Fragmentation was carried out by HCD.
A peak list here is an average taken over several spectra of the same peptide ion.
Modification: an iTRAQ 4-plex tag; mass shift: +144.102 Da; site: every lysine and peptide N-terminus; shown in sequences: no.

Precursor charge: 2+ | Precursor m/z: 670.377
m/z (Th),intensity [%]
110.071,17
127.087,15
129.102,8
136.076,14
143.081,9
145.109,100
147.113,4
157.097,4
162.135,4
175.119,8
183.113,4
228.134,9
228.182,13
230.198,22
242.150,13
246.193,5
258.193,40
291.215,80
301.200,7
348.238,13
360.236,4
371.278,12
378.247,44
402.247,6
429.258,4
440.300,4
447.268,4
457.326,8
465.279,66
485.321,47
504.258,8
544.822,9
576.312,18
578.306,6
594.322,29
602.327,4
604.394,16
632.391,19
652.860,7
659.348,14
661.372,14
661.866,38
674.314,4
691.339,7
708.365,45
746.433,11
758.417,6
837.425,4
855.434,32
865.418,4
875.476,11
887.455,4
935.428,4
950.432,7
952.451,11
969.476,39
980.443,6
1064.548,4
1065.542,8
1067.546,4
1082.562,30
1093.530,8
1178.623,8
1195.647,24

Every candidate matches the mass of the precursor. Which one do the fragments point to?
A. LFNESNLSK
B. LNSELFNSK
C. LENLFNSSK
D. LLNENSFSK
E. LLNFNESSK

E (LLNFNESSK).

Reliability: very strong
Fragment ions:
- 145.11: tag ion
- 228.13: int(LN)
- 230.20: a1
- 258.19: b1
- 291.22: y1
- 360.24: y2-H2O
- 371.28: b2
- 378.25: y2
- 447.27: y3-H2O
- 457.33: a3
- 465.28: y3
- 485.32: b3
- 576.31: y4-H2O
- 594.32: y4
- 604.39: a4
- 632.39: b4
- 661.37: precursor-H2O^2
- 661.87: precursor-NH3^2
- 691.34: y5-NH3
- 708.37: y5
- 746.43: b5
- 837.43: y6-H2O
- 855.43: y6
- 875.48: b6
- 952.45: y7-NH3
- 969.48: y7
- 1064.55: y8-H2O
- 1065.54: y8-NH3
- 1082.56: y8